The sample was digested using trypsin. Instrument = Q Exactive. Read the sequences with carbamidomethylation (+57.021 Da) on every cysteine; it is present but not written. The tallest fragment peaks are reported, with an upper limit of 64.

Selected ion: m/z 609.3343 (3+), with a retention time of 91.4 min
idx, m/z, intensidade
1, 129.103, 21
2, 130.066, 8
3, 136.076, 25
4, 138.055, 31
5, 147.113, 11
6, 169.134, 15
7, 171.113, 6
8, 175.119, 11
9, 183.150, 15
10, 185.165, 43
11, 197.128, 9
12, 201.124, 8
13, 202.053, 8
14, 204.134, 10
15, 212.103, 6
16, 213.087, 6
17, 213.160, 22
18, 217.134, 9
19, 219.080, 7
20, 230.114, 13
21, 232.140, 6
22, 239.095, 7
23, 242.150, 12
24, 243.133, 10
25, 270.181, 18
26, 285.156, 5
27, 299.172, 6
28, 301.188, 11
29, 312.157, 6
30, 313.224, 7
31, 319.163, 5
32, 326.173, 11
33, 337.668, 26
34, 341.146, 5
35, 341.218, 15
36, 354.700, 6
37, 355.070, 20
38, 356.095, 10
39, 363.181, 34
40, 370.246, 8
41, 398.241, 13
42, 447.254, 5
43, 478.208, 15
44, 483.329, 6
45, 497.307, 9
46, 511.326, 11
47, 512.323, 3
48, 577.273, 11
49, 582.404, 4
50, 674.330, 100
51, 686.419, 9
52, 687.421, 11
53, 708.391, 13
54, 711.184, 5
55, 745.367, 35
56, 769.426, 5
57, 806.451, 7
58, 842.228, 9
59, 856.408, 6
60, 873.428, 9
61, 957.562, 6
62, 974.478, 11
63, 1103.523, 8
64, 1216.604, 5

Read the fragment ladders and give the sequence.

The precursor at m/z 609.3343, charge 3+, has a neutral mass of 1824.981 Da.

The y series is read from the C-terminus and starts from water plus a proton (19.018):
y1 175.119: +156.101 = R
y2 232.140: +57.021 = G
y3 363.181: +131.041 = M
y4 478.208: +115.027 = D
y5 577.273: +99.065 = V
y6 674.330: +97.057 = P
y7 745.367: +71.037 = A
y8 873.428: +128.061 = Q
y9 974.478: +101.050 = T
y10 1103.523: +129.045 = E
y11 1216.604: +113.081 = L/I
Between the last y ion and the whole peptide (MH+): 609.38 = a gap, not read here

b ladder (N-terminus first), start = proton (1.007):
b2 213.160: +212.153 = tentatively L/I + V, order unknown
b3 270.181: +57.021 = G
b4 341.218: +71.037 = A
b6 511.326: +170.108 = tentatively A + V, or G + L/I, order unknown

Given the precursor mass, the b ion at 511.326 and the y ion at 1216.604 break bonds that are 99.07 apart: V

What the steps support is <212.153>GA<170.108>VLETQAPVDMGR; they leave the rest open. Leu and Ile weigh the same, so both are written L.

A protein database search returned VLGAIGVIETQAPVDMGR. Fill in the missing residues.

VL weighs 212.152, for the gap of 212.153.
IG weighs 170.106, for the gap of 170.108.
Its calculated mass is 1824.977 Da, and the precursor gives 1824.981.

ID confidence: 99%
Matched peaks: 169.13 is int(PV-CO), 171.11 is int(LG), 175.12 is y1, 185.17 is a2, 197.13 is int(PV), 212.10 is int(TQ-H2O), 213.16 is b2, 230.11 is int(TQ), 232.14 is y2, 242.15 is int(LGA), 243.13 is int(IE), 270.18 is b3, 299.17 is int(GAIG), 312.16 is int(PVD), 313.22 is a4, 337.67 is y6^2, 341.22 is b4, 363.18 is y3, 478.21 is y4, 483.33 is a6, 511.33 is b6, 577.27 is y5, 674.33 is y6, 745.37 is y7, 873.43 is y8, 974.48 is y9, 1103.52 is y10, 1216.60 is y11